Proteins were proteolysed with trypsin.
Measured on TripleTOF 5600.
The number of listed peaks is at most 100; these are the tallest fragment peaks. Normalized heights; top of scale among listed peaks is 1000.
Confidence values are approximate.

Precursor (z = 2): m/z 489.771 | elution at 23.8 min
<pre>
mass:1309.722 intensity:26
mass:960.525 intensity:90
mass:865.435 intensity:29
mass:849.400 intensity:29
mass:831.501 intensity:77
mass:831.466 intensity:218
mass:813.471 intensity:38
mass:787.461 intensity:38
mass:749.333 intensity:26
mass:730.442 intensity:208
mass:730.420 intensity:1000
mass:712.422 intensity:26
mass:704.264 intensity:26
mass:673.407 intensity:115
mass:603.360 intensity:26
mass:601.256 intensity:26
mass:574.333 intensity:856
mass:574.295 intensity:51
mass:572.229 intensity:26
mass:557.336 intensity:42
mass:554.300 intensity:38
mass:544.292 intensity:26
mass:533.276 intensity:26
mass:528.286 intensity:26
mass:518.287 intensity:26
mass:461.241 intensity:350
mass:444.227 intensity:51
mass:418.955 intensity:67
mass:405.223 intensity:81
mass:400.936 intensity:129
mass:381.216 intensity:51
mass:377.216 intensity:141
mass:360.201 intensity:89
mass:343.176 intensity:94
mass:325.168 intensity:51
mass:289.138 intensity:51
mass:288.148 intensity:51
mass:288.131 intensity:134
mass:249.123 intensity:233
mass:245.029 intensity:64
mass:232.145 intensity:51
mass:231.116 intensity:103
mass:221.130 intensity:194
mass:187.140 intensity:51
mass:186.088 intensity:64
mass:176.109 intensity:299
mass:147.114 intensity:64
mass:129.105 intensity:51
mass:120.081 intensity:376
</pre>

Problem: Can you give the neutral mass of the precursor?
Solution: The calculation (m/z − 1.00728) × 2 returns 977.527 Da.

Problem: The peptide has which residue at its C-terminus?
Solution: R, that is, arginine.

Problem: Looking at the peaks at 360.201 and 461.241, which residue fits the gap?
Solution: Between the peaks lies a gap of 101.040, matching threonine (T), for which the residue mass is 101.048.

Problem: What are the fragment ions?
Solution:
y3 +QGR	360.201
y4 +T	461.241
y5 +I	574.333
y6 +V	673.407
y7 +G	730.420
y8 +T	831.466
b2 +FT	249.123
y3-17	343.176
y4-17	444.227
y7-18	712.422
y8-18	813.471
b2-18	231.116
b3-18	288.131
a2	221.130
int. QG	186.088
immonium F	120.081

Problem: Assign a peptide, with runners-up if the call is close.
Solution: FTGVITQGR (99%)

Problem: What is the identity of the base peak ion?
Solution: The peak at m/z 730.420 is the ion y7, which here means the last 7 residues (GVITQGR), charge 1+.

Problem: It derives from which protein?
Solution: Adipocyte enhancer-binding protein 1 (Aebp1, Q640N1), residues 445 to 453; the same sequence is also encoded elsewhere (other genes: 1).

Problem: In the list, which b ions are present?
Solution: b2.